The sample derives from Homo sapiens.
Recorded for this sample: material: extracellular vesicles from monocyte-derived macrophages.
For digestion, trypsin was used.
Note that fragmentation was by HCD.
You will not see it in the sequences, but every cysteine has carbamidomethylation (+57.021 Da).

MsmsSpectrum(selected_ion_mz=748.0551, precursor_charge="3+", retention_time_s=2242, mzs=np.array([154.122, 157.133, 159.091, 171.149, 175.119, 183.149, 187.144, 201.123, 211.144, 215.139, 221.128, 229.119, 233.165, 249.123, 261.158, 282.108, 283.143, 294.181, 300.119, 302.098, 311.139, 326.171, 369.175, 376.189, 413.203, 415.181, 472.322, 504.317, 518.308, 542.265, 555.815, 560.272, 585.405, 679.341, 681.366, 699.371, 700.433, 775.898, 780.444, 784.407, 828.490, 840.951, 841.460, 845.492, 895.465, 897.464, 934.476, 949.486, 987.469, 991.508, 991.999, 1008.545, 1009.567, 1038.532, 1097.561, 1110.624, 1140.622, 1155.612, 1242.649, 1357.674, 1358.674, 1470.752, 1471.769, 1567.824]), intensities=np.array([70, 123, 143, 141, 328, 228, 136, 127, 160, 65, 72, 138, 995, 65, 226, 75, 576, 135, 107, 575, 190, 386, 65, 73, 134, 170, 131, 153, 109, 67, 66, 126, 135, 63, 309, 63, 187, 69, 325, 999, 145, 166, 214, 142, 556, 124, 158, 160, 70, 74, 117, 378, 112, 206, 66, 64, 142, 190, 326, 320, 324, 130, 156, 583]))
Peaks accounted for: 175.119 is y(1), 183.149 is int LP-CO, 201.123 is int LD-CO, 211.144 is int LP, 229.119 is int LD, 233.165 is a(2), 261.158 is b(2), 302.098 is int DGE, 326.171 is int PLD, 376.189 is b(3), 413.203 is int PLDS, 415.181 is int LDGE, 518.308 is y(4), 560.272 is int PLDSF, 679.341 is y(11) 2+, 681.366 is y(5), 775.898 is y(13)-NH3 2+, 780.444 is y(6), 784.407 is y(13) 2+, 840.951 is y(14) 2+, 841.460 is y(14) 2+ 13C, 895.465 is y(7), 991.508 is y(17) 2+, 1008.545 is y(8), 1155.612 is y(9), 1242.649 is y(10), 1357.674 is y(11), 1358.674 is y(11) 13C, 1470.752 is y(12), 1567.824 is y(13)
Matches:
1. FLDGELPLDSFIDVYQSKR - 99%
Modifications: none
Elemental formula: C103H156N24O32
Mass error: +5.2 ppm
Intensity explained: 67%
Protein: Vacuolar protein sorting-associated protein 37B (VPS37B, Q9H9H4)
Position in protein: 128-146
Observed mass: 2241.143 Da